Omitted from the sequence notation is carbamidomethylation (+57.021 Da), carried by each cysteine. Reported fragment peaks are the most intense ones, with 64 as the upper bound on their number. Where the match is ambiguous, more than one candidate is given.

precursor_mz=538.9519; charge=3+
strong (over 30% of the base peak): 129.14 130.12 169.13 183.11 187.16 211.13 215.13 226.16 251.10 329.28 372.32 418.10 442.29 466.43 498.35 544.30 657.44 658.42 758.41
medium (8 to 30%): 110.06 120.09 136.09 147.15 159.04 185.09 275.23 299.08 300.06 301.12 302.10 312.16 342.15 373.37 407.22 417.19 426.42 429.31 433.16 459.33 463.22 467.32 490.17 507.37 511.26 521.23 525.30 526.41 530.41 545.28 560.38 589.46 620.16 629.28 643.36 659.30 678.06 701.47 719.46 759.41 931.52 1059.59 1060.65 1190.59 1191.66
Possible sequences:
* VDPIMSDVTPTSPKK, 0.99
Modified residues: none
Chemical formula: C70H119N17O24S
Precursor error: +0.3 ppm
Intensity explained: 38%
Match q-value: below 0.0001
Protein's organism: Mus musculus
Neutral mass: 1613.834 Da
Annotated peaks:
  657.44 y6
  129.14 y1-H2O
  187.16 a2
  329.28 y6^2
  658.42 y6 13C
  372.32 y3
  215.13 b2
  442.29 y4-NH3
  1059.59 y10
  643.36 b6
  560.38 y5
  530.41 y10^2
  459.33 y4
  1190.59 y11
  147.15 y1
  1060.65 y10 13C
  407.22 b4-H2O
  312.16 b3
  275.23 y2
  429.31 y8^2 or b8^2

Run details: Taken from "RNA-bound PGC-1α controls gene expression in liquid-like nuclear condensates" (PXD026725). This sample is of Mus musculus origin. Enzymatic digestion was performed using trypsin. The fragment scans are low resolution (about ±0.5 m/z).